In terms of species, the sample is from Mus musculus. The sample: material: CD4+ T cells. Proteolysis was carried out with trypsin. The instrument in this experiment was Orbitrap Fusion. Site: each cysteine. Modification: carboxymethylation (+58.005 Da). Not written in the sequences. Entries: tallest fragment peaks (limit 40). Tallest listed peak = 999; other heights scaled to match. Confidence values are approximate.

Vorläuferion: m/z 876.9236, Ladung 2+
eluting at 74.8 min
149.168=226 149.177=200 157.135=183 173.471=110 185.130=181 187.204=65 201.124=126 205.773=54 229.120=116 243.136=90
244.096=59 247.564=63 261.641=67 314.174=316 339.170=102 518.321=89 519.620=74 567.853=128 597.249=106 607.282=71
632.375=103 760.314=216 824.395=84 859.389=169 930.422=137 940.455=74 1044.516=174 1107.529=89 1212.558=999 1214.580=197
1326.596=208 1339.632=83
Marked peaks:
  597.249 y4
  760.314 y5
  859.389 y6
  930.422 y7
  1212.558 y10
  1326.596 y11
  185.130 b2
  314.174 b3
  157.135 a2
  243.136 int IE
Peptide call: AIELNPANAVYFCNR [99%]
Mods: only the fixed ones
Chemical formula: C77H117N21O24S
Precursor error: +1.4 ppm
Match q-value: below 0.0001
Protein: Small glutamine-rich tetratricopeptide repeat-containing protein alpha (Sgta, Q8BJU0)
Protein positions: 118-132